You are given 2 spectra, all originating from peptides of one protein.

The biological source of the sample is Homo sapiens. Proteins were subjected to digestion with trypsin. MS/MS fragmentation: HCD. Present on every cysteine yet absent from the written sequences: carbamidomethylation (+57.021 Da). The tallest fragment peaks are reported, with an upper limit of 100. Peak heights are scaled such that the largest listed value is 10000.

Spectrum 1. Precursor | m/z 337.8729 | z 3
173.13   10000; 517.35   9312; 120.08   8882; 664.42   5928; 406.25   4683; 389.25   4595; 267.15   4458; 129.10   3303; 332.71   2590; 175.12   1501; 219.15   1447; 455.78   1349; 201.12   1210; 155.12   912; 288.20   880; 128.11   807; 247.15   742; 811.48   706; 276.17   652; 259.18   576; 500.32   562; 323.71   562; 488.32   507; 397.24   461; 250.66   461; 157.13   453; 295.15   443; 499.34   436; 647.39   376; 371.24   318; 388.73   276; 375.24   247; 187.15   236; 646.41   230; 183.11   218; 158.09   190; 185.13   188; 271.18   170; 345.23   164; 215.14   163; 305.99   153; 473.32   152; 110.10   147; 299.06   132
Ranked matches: {"TVFFKTLR": "99%"}
Fragment assignments: 175.12 = y1+, 288.20 = y2+, 389.25 = y3+, 517.35 = y4+, 259.18 = y4++, 664.42 = y5+, 332.71 = y5++, 811.48 = y6+, 406.25 = y6++, 455.78 = y7++, 201.12 = b2+, 158.09 = y1-NH3+, 271.18 = y2-NH3+, 371.24 = y3-H2O+, 499.34 = y4-H2O+, 500.32 = y4-NH3+, 250.66 = y4-NH3++, 646.41 = y5-H2O+, 647.39 = y5-NH3+, 323.71 = y5-H2O++, 397.24 = y6-H2O++, 183.11 = b2-H2O+, 173.13 = a2+, 187.15 = internal TL-CO, 215.14 = internal TL, 219.15 = internal VF-CO, 247.15 = internal VF, 267.15 = internal FF-CO, 276.17 = internal FK, 295.15 = internal FF, 120.08 = Imm-F

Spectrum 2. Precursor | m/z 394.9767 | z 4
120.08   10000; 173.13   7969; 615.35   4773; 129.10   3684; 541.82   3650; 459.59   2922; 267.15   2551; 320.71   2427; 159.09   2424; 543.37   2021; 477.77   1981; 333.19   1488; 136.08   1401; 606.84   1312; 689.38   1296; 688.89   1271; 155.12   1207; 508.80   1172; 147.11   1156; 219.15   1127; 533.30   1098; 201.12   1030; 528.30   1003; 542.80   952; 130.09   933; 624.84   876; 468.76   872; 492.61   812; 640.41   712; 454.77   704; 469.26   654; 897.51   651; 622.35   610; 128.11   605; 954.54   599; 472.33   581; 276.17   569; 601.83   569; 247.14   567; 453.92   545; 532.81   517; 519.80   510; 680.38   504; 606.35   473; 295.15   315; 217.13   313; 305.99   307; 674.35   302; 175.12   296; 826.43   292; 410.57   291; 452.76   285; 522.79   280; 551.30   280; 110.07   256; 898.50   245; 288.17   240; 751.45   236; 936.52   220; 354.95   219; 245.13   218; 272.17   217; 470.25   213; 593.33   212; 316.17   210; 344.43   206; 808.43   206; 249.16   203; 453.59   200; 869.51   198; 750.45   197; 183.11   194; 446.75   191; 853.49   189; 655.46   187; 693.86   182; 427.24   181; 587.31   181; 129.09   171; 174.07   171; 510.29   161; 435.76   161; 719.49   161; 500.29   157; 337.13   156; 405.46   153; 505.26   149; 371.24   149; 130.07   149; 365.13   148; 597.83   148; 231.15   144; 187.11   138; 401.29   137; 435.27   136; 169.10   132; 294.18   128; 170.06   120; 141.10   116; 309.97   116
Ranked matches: {"TVFFKTLRNHWK": "99%"}
Fragment assignments: 147.11 = y1+, 333.19 = y2+, 470.25 = y3+, 853.49 = y6+, 427.24 = y6++, 954.54 = y7+, 477.77 = y7++, 541.82 = y8++, 615.35 = y9++, 410.57 = y9+++, 688.89 = y10++, 459.59 = y10+++, 492.61 = y11+++, 201.12 = b2+, 129.10 = y1-H2O+, 130.09 = y1-NH3+, 316.17 = y2-NH3+, 936.52 = y7-H2O+, 468.76 = y7-H2O++, 469.26 = y7-NH3++, 532.81 = y8-H2O++, 533.30 = y8-NH3++, 606.35 = y9-H2O++, 606.84 = y9-NH3++, 680.38 = y10-NH3++, 183.11 = b2-H2O+, 173.13 = a2+, 219.15 = internal VF-CO, 247.14 = internal VF, 267.15 = internal FF-CO, 276.17 = internal FK, 295.15 = internal FF, 371.24 = internal TLR, 110.07 = Imm-H, 120.08 = Imm-F, 159.09 = Imm-W

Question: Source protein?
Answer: Acylglycerol kinase, mitochondrial (AGK, Q53H12).

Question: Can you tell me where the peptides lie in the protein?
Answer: TVFFKTLR (2-9), TVFFKTLRNHWK (2-13).

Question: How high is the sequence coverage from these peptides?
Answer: They account for 12 of the protein's 422 residues (3%).